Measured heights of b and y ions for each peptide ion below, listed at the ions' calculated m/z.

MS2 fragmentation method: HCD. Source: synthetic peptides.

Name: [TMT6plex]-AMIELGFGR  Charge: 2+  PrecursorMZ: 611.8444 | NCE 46
432.248,999 "b2"
674.374,929 "b4"
301.207,739 "b1"
175.119,599 "y1"
545.332,579 "b3"
549.314,450 "y5"
844.480,230 "b6"
436.230,180 "y4"
787.459,160 "b5"
232.140,130 "y2"
678.357,120 "y6"
922.482,100 "y8"
791.441,90 "y7"
379.209,80 "y3"

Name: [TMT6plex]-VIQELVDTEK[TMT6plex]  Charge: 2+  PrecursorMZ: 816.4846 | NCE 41
329.239,999 "b1"
699.424,470 "b4"
442.323,410 "b2"
606.366,380 "y3"
376.276,370 "y1"
570.381,330 "b3"
812.508,180 "b5"
721.393,160 "y4"
505.318,130 "y2"
820.461,90 "y5"
1026.603,90 "b7"
933.545,70 "y6"
911.576,50 "b6"
1062.588,30 "y7"
1303.731,30 "y9"
1190.647,20 "y8"

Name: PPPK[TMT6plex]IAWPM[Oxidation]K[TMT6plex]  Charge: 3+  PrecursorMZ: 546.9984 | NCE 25
620.364,999 "y3"
510.316,823 "b7^2"
381.757,647 "b5^2"
417.276,560 "b6^2"
722.941,538 "y8^2"
310.686,395 "y3^2"
806.443,307 "y4"
771.468,198 "y9^2"
325.215,165 "b4^2"
1019.624,143 "b7"
403.725,132 "y4^2"
877.480,110 "y5"
195.113,88 "b2"
376.276,88 "y1"
833.545,88 "b6"
523.311,77 "y2"
558.842,44 "b8^2"
762.508,44 "b5"
990.564,22 "y6"
649.423,11 "b4"

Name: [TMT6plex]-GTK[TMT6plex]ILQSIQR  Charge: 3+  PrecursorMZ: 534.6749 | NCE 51
175.119,999 "y1"
429.794,759 "b4^2"
373.252,729 "b3^2"
486.336,430 "b5^2"
550.366,260 "b6^2"
388.239,200 "b2"
287.192,180 "b1"
303.178,160 "y2"
744.436,160 "y6"
503.294,150 "y4"
857.520,110 "y7"
631.352,100 "y5"
745.497,80 "b3"
658.417,40 "y9^2"
971.665,30 "b5"
593.882,20 "b7^2"